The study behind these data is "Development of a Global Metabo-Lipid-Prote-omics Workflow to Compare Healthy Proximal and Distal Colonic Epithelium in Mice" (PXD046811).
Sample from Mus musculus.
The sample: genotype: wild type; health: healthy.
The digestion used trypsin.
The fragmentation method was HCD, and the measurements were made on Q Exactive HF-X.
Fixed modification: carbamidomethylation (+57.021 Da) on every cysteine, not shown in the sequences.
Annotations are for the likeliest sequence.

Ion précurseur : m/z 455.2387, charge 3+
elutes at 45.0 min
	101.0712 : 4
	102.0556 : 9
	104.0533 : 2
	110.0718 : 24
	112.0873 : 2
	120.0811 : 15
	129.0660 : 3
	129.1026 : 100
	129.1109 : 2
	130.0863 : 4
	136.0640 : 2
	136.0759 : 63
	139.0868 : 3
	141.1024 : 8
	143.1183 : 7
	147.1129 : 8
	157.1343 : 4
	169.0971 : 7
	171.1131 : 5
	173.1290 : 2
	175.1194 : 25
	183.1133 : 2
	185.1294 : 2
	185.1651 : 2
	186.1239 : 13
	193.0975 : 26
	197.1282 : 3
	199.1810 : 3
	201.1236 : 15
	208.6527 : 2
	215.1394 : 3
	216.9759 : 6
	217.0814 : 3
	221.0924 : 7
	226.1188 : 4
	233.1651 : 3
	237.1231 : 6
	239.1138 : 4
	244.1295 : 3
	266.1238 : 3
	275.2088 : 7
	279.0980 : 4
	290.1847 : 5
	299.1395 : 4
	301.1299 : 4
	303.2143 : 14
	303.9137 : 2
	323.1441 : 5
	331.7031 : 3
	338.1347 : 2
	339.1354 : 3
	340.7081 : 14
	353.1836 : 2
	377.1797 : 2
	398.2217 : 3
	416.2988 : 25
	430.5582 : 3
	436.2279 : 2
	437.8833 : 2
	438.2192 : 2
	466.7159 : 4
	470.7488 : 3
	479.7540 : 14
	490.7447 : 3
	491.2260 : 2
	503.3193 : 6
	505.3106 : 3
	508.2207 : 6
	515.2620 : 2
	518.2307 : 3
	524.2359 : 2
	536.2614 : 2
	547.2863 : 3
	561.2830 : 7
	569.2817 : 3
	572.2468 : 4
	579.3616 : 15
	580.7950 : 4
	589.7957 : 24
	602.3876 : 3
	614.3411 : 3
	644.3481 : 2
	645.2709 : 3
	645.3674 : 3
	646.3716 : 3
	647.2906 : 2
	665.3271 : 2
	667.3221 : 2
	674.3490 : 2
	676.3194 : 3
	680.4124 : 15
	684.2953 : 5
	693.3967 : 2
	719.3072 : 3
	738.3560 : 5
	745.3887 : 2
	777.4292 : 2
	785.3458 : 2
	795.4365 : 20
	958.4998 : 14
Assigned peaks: 136.0759 [imm(Y)], 193.0975 [int GY-CO], 416.2988 [y(3)], 175.1194 [y(1)], 589.7957 [y(9) 2+], 795.4365 [y(6)], 680.4124 [y(5)], 579.3616 [y(4)], 479.7540 [y(7) 2+], 340.7081 [y(5) 2+], 958.4998 [y(7)], 303.2143 [y(2)], 186.1239 [b(2)], 221.0924 [int GY], 169.0971 [b(2)-NH3], 561.2830 [y(8) 2+], 290.1847 [y(4) 2+], 684.2953 [b(6)], 580.7950 [y(9)-H2O 2+], 226.1188 [b(3)-NH3], 279.0980 [int YD], 398.2217 [y(6) 2+], 470.7488 [y(7)-H2O 2+], 331.7031 [y(5)-H2O 2+], 217.0814 [int DT], 208.6527 [y(3) 2+], 785.3458 [b(7)], 112.0873 [imm(R-NH3)], 436.2279 [y(10) 3+], 777.4292 [y(6)-H2O]
Call: GKGYYDTYLKR
Match probability: 0.99
Modified residues: none
Calculated mass: 1362.6932 Da
Precursor error: +0.8 ppm
Backbone bonds with an ion: 10 of 10
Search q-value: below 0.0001
Observed mass: 1362.694 Da